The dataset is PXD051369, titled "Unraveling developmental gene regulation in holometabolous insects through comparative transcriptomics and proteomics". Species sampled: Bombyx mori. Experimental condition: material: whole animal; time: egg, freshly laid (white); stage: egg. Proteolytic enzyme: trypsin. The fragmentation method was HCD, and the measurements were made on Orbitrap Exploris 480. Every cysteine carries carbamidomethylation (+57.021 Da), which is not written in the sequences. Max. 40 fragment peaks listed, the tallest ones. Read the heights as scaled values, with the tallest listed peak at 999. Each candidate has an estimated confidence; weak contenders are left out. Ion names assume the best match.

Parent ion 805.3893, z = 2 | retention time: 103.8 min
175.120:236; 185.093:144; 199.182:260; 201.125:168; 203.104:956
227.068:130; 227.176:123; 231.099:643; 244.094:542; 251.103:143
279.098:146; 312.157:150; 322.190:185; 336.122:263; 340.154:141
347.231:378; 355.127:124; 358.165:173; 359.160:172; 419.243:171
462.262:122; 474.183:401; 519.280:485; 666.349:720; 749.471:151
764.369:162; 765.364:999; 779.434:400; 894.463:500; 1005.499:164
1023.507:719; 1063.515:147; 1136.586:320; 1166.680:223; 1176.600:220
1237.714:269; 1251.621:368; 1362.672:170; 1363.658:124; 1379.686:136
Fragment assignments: y3 347.231; y4 462.262; y5 519.280; y6 666.349; y7 779.434; y8 894.463; y9 1023.507; y10 1136.586; y11 1251.621; y12 1379.686; b2 231.099; b3 359.160; b4 474.183; y9-H2O 1005.499; a2 203.104; SL internal 201.125; QD internal 244.094; DIE-H2O internal 340.154; DIE internal 358.165
Suggested sequence: TEQDIEDIFGDSLK
Probability correct: 99%
Next best: none
PTMs: none; Molecular formula: C69H108N16O28; Monoisotopic mass: 1608.7519 Da; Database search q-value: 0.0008; From protein: Egg-specific protein (693022, Q17219); Precursor neutral mass: 1608.764 Da